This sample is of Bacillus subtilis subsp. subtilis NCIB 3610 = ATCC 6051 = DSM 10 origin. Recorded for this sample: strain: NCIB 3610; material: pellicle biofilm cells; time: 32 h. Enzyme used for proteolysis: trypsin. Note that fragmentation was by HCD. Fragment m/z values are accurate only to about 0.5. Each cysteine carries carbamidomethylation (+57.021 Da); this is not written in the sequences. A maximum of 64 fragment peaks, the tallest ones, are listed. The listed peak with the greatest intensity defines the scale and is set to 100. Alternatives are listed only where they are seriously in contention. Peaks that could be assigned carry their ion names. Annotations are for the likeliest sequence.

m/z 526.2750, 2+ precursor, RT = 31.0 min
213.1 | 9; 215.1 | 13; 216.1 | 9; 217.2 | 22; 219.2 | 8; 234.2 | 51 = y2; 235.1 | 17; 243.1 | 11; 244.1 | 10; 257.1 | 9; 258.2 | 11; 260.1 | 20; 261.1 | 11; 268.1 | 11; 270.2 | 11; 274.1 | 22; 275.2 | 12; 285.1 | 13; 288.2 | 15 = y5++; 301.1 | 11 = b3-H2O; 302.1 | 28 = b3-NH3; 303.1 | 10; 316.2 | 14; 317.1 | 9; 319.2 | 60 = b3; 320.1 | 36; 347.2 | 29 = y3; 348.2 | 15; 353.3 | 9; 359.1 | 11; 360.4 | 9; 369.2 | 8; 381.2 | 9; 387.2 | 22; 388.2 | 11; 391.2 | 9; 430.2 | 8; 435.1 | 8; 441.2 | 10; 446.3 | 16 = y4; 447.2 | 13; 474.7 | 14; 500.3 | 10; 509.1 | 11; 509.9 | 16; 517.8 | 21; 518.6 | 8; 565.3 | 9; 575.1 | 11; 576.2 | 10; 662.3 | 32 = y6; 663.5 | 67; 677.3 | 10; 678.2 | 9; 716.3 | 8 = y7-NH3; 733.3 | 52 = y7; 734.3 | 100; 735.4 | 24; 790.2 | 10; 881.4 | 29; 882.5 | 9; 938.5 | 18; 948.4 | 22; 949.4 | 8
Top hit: NGFASEVISK, probability 0.80; or NGFASEVLSK, probability 0.20
Leucine and isoleucine cannot be told apart here.